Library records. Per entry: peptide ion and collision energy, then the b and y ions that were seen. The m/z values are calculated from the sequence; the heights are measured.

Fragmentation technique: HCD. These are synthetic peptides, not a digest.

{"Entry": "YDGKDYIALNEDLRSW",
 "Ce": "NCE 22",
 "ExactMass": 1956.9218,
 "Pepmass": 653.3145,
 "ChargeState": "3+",
 "Mz": [205.097, 279.098, 292.129, 371.656, 403.196, 428.198, 448.230, 460.217, 463.716, 464.214, 516.759, 520.258, 552.278, 561.314, 577.280, 579.241, 608.820, 641.801, 676.341, 690.351, 699.315, 742.304, 805.384, 833.907, 840.423, 855.388, 877.423, 897.936, 919.427, 926.425, 1032.511, 1039.510, 1103.548, 1153.552],
 "rel": [19, 21, 34, 1, 5, 14, 34, 44, 52, 24, 38, 34, 13, 40, 25, 4, 1, 23, 69, 1, 9, 15, 51, 19, 13, 36, 13, 7, 90, 100, 14, 26, 8, 3],
 "assignment": ["y1", "b2", "y2", "b6 2+", "y6 2+", "b7 2+", "y3", "y7 2+", "b8 2+", "b4", "y8 2+", "b9 2+", "y9 2+", "y4", "b10 2+", "b5", "y10 2+", "b11 2+", "y5", "y11 2+", "b12 2+", "b6", "y6", "b14 2+", "y14 2+", "b7", "b15 2+", "y15 2+", "y7", "b8", "y8", "b9", "y9", "b10"]}

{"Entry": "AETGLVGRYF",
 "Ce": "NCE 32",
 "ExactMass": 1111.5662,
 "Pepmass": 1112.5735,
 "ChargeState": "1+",
 "Mz": [201.087, 302.135, 329.150, 359.156, 472.240, 485.251, 542.272, 571.309, 784.431, 811.446, 912.494, 947.495],
 "rel": [6, 3, 6, 19, 36, 6, 12, 15, 54, 9, 100, 17],
 "assignment": ["b2", "b3", "y2", "b4", "b5", "y3", "y4", "b6", "b8", "y7", "y8", "b9"]}

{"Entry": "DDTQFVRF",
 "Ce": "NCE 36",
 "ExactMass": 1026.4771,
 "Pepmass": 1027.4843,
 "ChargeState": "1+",
 "Mz": [231.061, 322.187, 332.109, 421.256, 460.167, 607.236, 797.430, 912.457],
 "rel": [34, 15, 30, 13, 35, 23, 100, 24],
 "assignment": ["b2", "y2", "b3", "y3", "b4", "b5", "y6", "y7"]}

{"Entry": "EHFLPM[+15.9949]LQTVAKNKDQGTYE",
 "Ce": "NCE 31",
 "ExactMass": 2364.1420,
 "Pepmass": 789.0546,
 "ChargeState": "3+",
 "Mz": [148.060, 267.109, 311.124, 312.661, 386.178, 412.171, 414.177, 442.720, 469.193, 506.750, 527.261, 541.759, 557.273, 577.278, 597.251, 624.314, 626.812, 677.336, 712.278, 741.365, 771.349, 797.907, 840.373, 871.425, 884.433, 919.951, 954.416, 976.493, 977.496, 1050.027, 1082.511, 1113.540, 1153.548, 1252.617, 1353.664, 1594.807],
 "rel": [12, 100, 29, 6, 11, 3, 93, 4, 3, 3, 29, 2, 6, 2, 6, 4, 1, 4, 2, 2, 14, 4, 5, 3, 9, 40, 13, 12, 7, 9, 9, 2, 18, 4, 9, 2],
 "assignment": ["y1", "b2", "y2", "b5 2+", "b6 2+", "y3", "b3", "b7 2+", "y4", "b8 2+", "b4", "y9 2+", "b9 2+", "y10 2+", "y5", "b5", "y11 2+", "y12 2+", "y6", "y13 2+", "b6", "y14 2+", "y7", "y15 2+", "b7", "y16 2+", "y8", "y17 2+", "b17 2+", "y18 2+", "y9", "b9", "y10", "y11", "y12", "y14"]}

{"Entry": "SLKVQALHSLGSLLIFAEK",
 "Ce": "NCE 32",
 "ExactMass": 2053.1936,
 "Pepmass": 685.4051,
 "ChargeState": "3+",
 "Mz": [147.113, 201.123, 276.155, 329.218, 347.193, 428.287, 439.266, 482.782, 494.261, 539.324, 567.835, 607.345, 611.351, 627.382, 657.874, 667.893, 720.429, 724.435, 740.466, 749.935, 780.977, 813.964, 854.511, 863.499, 877.525, 920.545, 927.546, 977.567, 1090.651, 1177.683, 1314.742],
 "rel": [41, 31, 9, 8, 13, 31, 45, 32, 73, 7, 7, 29, 19, 9, 31, 35, 25, 52, 38, 13, 30, 31, 26, 100, 9, 13, 93, 87, 37, 64, 13],
 "assignment": ["y1", "b2", "y2", "b3", "y3", "b4", "b8 2+", "b9 2+", "y4", "b10 2+", "b11 2+", "y5", "b12 2+", "b6", "y12 2+", "b13 2+", "y6", "b14 2+", "b7", "y14 2+", "b15 2+", "y15 2+", "b16 2+", "y16 2+", "b8", "y8", "y17 2+", "y9", "y10", "y11", "y12"]}